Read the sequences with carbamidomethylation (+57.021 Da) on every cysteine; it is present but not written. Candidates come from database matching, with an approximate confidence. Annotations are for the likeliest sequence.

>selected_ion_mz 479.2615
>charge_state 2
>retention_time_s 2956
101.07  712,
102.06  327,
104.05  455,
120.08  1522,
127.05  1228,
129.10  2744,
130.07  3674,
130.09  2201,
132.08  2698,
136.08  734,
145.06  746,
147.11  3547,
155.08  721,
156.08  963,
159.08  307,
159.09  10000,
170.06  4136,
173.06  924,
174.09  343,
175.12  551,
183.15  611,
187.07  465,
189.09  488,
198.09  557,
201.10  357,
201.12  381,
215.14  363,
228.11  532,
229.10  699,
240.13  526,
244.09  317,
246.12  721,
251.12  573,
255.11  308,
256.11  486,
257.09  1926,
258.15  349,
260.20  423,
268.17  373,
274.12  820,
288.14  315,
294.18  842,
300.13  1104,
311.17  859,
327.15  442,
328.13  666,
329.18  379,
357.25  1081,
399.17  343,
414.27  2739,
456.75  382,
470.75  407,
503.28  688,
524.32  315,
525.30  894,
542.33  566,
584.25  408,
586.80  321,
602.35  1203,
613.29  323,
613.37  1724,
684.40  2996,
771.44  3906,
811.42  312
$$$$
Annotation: y1 +K at 147.11, y2 +I at 260.20, y3 +P at 357.25, y4 +G at 414.27, y5 +Q at 542.33, y6 +A at 613.37, y7 +A at 684.40, y8 +S at 771.44, b2 +WS at 274.12, y1-H2O at 129.10, y1-NH3 at 130.09, y5-NH3 at 525.30, b2-H2O at 256.11, b3-H2O at 327.15, b6-NH3 at 584.25, a2 at 246.12, p-NH3++ at 470.75, internal GP at 155.08, internal GPI at 268.17, imm. Q at 101.07, imm. W at 159.09
Candidates, best first: {"WSAAQGPIK": "firm"}
Calculated mass: 956.5080 Da
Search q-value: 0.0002
Residues the ladder does not order: none

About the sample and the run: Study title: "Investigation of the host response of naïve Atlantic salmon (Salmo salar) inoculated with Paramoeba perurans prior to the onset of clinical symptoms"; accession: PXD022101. Sample organism: Salmo salar. Sample conditions: material: blood serum. The sample was digested using trypsin. The peptide ions were fragmented by HCD; the mass spectrometer was Q Exactive.